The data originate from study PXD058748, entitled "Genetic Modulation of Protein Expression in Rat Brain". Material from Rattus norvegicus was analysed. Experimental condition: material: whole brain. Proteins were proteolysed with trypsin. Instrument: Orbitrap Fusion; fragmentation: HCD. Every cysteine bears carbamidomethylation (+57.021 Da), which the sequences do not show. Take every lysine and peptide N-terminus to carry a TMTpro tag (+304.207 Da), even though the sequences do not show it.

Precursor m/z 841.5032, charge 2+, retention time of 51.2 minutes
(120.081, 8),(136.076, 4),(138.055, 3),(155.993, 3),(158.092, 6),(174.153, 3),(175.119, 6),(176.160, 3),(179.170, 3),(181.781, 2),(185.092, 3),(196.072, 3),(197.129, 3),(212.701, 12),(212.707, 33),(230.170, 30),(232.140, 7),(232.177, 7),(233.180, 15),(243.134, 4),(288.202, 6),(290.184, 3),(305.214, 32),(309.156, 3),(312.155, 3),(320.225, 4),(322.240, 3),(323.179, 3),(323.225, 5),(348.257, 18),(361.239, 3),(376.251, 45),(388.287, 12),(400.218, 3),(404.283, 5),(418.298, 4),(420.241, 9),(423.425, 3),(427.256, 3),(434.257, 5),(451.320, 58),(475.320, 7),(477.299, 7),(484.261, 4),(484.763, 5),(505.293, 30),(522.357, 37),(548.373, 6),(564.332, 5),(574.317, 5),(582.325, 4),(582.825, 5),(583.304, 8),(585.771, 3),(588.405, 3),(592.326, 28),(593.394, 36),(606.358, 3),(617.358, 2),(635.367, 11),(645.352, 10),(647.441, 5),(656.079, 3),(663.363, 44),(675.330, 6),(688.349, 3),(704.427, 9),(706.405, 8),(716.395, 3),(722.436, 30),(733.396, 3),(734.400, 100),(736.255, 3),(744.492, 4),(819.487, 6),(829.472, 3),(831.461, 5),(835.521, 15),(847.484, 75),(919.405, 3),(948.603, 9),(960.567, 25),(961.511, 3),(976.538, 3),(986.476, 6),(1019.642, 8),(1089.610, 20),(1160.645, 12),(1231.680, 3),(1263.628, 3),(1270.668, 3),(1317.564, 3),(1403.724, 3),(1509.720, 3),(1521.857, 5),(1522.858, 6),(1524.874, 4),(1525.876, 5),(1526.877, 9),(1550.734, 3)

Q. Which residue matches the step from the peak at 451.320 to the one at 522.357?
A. Subtraction gives 71.037, which matches the residue mass of alanine (A) (71.037).

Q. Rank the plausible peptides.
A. AESAALIEAAK [99%]

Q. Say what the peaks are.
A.
  451.320 y1
  522.357 y2
  593.394 y3
  722.436 y4
  835.521 y5
  948.603 y6
  1019.642 y7
  376.251 b1
  505.293 b2
  592.326 b3
  663.363 b4
  734.400 b5
  847.484 b6
  960.567 b7
  1089.610 b8
  1160.645 b9
  1231.680 b10
  704.427 y4-H2O
  574.317 b3-H2O
  645.352 b4-H2O
  716.395 b5-H2O
  829.472 b6-H2O
  348.257 a1
  477.299 a2
  564.332 a3
  635.367 a4
  706.405 a5
  819.487 a6
  243.134 IE internal
  427.256 ALIE internal
  305.214 whole tag

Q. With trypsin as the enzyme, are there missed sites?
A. Zero missed sites.

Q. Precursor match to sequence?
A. The calculated m/z comes out at 841.5026, for an error of +0.7 ppm.

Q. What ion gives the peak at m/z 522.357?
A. m/z 522.357 = y2; the last 2 residues (AK), charge 1+.